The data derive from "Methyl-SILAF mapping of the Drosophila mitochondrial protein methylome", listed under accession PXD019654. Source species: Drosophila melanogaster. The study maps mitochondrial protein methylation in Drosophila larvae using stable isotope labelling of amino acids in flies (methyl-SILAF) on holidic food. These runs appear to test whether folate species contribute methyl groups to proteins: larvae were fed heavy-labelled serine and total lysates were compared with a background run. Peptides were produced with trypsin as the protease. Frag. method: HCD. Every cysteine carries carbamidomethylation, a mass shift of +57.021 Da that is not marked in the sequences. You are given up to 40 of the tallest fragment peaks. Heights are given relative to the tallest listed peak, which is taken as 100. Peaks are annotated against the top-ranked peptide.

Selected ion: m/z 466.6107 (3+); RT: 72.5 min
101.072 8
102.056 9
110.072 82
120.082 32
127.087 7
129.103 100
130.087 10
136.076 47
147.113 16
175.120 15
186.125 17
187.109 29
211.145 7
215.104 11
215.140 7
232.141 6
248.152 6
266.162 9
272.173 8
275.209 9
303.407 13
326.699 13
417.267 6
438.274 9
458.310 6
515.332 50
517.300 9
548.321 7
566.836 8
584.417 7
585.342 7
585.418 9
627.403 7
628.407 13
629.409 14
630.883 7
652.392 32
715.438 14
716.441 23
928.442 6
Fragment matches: y1 +R (175.120) | y2 +G (232.141) | y4 +LI (458.310) | y5 +G (515.332) | y6 +H (652.392) | y6²⁺ (326.699) | y10²⁺ (517.300) | y11²⁺ +V (566.836) | y12²⁺ +K (630.883) | b2 +HK (266.162) | b2-H2O (248.152) | H immonium (110.072)
Suggested sequence: HKVGPNLHGLIGR (confidence 0.99)
Calculated monoisotopic mass: 1396.8052 Da
Precursor error: +3.7 ppm
Bonds covered: 8 of 12
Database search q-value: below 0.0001
Measured neutral mass: 1396.810 Da
Stretches of unproven order: G4-L7